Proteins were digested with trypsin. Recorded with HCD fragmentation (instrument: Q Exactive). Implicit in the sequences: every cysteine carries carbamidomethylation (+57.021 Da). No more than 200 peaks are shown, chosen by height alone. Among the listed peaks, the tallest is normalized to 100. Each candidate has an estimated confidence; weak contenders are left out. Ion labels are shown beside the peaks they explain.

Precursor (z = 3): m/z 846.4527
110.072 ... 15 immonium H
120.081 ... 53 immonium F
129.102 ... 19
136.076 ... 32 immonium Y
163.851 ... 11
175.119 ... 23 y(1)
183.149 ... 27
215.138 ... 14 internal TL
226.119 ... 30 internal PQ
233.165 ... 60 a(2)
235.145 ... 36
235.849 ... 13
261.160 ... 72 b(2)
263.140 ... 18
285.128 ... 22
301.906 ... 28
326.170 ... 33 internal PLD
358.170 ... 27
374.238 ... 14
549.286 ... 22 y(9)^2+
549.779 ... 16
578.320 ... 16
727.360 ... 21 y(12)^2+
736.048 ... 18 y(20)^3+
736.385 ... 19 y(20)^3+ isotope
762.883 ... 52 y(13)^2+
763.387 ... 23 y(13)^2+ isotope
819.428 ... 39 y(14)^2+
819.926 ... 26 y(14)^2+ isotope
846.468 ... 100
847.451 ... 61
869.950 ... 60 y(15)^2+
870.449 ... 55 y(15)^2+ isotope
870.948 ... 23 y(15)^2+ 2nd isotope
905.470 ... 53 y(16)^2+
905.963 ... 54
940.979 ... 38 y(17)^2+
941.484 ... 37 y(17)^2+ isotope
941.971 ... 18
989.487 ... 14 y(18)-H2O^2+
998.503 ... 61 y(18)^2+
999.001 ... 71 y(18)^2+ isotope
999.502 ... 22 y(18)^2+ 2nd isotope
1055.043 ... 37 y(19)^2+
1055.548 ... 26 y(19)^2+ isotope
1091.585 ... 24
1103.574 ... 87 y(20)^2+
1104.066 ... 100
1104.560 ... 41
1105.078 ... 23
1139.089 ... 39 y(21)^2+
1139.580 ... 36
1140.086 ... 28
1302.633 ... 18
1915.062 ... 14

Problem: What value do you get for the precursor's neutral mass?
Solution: The expression (m/z − 1.00728) × 3 evaluates to 2536.336 Da.

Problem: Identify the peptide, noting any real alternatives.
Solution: LFAPLDAATLAQVEPQYRPSHGR
Estimated confidence: 90%
Next best: -